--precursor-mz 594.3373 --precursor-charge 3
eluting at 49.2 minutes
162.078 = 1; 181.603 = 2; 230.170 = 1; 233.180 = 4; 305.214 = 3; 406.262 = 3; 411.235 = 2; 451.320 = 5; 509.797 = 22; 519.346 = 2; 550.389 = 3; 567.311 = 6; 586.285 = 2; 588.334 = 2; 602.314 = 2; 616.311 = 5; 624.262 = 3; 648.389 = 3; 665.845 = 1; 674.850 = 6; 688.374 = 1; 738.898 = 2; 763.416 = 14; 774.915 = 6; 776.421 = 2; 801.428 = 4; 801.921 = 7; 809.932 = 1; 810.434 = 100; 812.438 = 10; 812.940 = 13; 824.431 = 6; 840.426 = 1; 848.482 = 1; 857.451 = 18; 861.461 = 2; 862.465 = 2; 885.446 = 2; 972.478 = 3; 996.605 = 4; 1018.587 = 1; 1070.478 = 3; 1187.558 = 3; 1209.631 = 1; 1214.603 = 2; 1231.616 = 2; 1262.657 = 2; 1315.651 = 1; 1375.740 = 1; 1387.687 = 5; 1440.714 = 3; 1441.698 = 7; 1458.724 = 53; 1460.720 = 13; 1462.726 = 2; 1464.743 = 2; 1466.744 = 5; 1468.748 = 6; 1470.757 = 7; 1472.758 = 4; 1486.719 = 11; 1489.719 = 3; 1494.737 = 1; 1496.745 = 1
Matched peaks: no ion series assigned
Proposed peptide: unknown
Neutral mass: 1779.990 Da

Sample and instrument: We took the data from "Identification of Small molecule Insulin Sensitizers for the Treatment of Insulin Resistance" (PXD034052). Species sampled: Mus musculus. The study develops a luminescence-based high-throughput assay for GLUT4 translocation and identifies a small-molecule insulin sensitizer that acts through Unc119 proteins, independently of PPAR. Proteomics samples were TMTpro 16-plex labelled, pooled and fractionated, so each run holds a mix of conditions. Conditions of this sample: multiplex: pooled TMTpro-16plex channels of mixed experimental conditions. Proteolysis was carried out with trypsin. Mass spectrometer Orbitrap Eclipse, fragmentation HCD.